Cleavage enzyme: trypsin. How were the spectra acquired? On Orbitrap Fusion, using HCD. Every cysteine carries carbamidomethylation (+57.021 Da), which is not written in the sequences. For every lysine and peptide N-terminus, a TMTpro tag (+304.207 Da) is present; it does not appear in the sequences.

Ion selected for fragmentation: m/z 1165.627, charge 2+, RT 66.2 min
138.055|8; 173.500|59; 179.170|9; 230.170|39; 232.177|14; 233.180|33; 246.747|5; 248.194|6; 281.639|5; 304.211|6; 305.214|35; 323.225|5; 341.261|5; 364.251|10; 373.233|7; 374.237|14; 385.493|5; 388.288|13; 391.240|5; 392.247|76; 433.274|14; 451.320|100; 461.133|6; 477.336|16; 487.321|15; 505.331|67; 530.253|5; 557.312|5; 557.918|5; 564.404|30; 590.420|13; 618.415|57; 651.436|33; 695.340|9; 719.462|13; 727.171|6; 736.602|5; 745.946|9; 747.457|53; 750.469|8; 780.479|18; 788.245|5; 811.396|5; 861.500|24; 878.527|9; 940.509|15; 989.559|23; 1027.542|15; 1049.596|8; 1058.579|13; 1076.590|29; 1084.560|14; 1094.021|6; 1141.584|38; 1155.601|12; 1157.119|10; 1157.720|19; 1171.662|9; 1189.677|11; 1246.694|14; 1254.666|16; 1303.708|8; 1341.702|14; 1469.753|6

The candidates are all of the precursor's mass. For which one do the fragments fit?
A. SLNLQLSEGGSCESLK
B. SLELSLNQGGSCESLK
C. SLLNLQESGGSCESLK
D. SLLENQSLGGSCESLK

It's D: SLLENQSLGGSCESLK. Count of matched b and y ions: 13 for A, 14 for B, 14 for C and 21 for D.

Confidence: 99%
Assignments:
| m/z | ion |
|---|---|
| 451.32 | y1 |
| 564.40 | y2 |
| 651.44 | y3 |
| 780.48 | y4 |
| 940.51 | y5 |
| 1027.54 | y6 |
| 1084.56 | y7 |
| 1141.58 | y8 |
| 1254.67 | y9 |
| 1341.70 | y10 |
| 1469.75 | y11 |
| 392.25 | b1 |
| 505.33 | b2 |
| 618.42 | b3 |
| 747.46 | b4 |
| 861.50 | b5 |
| 989.56 | b6 |
| 1076.59 | b7 |
| 1189.68 | b8 |
| 1246.69 | b9 |
| 1303.71 | b10 |
| 487.32 | b2-18 |
| 1058.58 | b7-18 |
| 1171.66 | b8-18 |
| 364.25 | a1 |
| 477.34 | a2 |
| 590.42 | a3 |
| 719.46 | a4 |
| 1157.12 | p-17^2+ |
| 305.21 | whole tag |